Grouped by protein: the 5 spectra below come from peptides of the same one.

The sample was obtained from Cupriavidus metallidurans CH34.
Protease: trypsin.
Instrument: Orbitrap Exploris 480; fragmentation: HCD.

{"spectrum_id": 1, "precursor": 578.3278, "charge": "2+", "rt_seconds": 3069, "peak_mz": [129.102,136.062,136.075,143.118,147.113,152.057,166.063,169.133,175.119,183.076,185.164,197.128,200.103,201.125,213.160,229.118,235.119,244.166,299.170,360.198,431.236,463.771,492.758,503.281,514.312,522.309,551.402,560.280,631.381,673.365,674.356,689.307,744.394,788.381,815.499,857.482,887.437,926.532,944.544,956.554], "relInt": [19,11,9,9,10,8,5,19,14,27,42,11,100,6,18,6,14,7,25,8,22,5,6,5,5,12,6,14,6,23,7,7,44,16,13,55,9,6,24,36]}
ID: AQVLALEAGQR (confidence 99%)
Annotation: 175.119: y1, 360.198: y3, 431.236: y4, 560.280: y5, 673.365: y6, 744.394: y7, 857.482: y8, 956.554: y9, 200.103: b2, 299.170: b3, 183.076: b2-NH3, 185.164: VL-CO internal, 213.160: VL internal

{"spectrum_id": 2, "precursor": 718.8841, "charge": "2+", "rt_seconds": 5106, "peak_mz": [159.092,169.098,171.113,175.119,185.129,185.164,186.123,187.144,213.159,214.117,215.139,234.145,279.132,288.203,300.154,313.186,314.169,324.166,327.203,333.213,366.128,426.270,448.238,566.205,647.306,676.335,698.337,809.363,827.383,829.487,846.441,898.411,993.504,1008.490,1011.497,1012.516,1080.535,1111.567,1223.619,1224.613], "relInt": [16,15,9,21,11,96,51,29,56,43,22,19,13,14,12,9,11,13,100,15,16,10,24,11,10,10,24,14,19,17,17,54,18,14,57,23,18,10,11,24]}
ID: LVNVLAESYDVSK (confidence 99%)
Annotation: 234.145: y2, 333.213: y3, 448.238: y4, 698.337: y6, 827.383: y7, 898.411: y8, 1011.497: y9, 1224.613: y11, 213.159: b2, 327.203: b3, 426.270: b4, 809.363: y7-H2O, 185.164: a2, 185.129: LA internal, 186.123: VN-CO internal, 214.117: VN internal, 313.186: VNV internal, 314.169: LAE internal, 366.128: SYD internal

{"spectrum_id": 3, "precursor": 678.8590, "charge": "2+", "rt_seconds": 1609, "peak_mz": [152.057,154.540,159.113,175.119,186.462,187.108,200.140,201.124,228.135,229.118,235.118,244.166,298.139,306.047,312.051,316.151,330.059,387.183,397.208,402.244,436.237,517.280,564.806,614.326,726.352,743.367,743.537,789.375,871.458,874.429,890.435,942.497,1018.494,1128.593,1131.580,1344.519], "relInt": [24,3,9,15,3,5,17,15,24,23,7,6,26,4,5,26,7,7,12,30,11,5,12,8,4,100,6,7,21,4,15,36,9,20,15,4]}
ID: VESVAKPEDAGVR (confidence 99%)
Annotation: 175.119: y1, 402.244: y4, 517.280: y5, 743.367: y7, 871.458: y8, 436.237: y8++, 942.497: y9, 1128.593: y11, 564.806: y11++, 229.118: b2, 316.151: b3, 726.352: y7-NH3, 298.139: b3-H2O, 397.208: b4-H2O, 201.124: a2, 159.113: SV-CO internal, 187.108: SV internal, 200.140: AK internal, 228.135: AGV internal

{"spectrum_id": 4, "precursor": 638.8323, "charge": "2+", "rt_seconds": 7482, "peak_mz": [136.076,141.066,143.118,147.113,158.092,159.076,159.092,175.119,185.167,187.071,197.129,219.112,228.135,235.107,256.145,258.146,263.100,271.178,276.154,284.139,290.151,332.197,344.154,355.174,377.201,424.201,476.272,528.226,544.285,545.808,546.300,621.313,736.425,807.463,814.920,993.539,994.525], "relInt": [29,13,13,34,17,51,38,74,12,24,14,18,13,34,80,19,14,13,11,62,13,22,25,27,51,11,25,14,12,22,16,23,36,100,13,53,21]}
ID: DAPWAFLVTEK (confidence 99%)
Annotation: 147.113: y1, 276.154: y2, 377.201: y3, 476.272: y4, 736.425: y6, 807.463: y7, 993.539: y8, 545.808: y9++, 187.071: b2, 258.146: y2-H2O, 159.076: a2, 219.112: AF internal, 256.145: PW-CO internal, 284.139: PW internal, 332.197: AFL internal, 355.174: APW internal, 159.092: immonium W

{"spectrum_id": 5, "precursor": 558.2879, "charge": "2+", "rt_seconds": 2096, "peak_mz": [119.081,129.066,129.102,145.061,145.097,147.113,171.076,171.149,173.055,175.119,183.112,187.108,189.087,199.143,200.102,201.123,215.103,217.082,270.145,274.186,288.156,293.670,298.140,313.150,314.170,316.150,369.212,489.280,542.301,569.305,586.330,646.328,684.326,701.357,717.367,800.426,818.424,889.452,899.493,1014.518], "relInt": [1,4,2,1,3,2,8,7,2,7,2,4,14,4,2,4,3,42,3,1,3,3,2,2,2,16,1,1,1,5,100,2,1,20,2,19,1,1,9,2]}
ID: TDVVDPNTVR (confidence 99%)
Annotation: 175.119: y1, 274.186: y2, 489.280: y4, 586.330: y5, 293.670: y5++, 701.357: y6, 800.426: y7, 899.493: y8, 1014.518: y9, 217.082: b2, 316.150: b3, 569.305: y5-NH3, 684.326: y6-NH3, 298.140: b3-H2O, 189.087: a2, 288.156: a3, 171.149: VV-CO internal, 183.112: TV-H2O internal, 187.108: DV-CO internal, 199.143: VV internal, 201.123: TV internal, 215.103: DV internal, 313.150: PNT internal, 314.170: DVV internal

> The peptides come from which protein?
Glutathione-binding protein GsiB (dppA1b, Q1LNI5).

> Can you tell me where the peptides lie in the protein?
LVNVLAESYDVSK (75-87), TDVVDPNTVR (139-148), AQVLALEAGQR (382-392), VESVAKPEDAGVR (396-408), DAPWAFLVTEK (479-489).

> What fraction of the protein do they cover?
The peptides include 58 of the 518 residues of the protein (11%).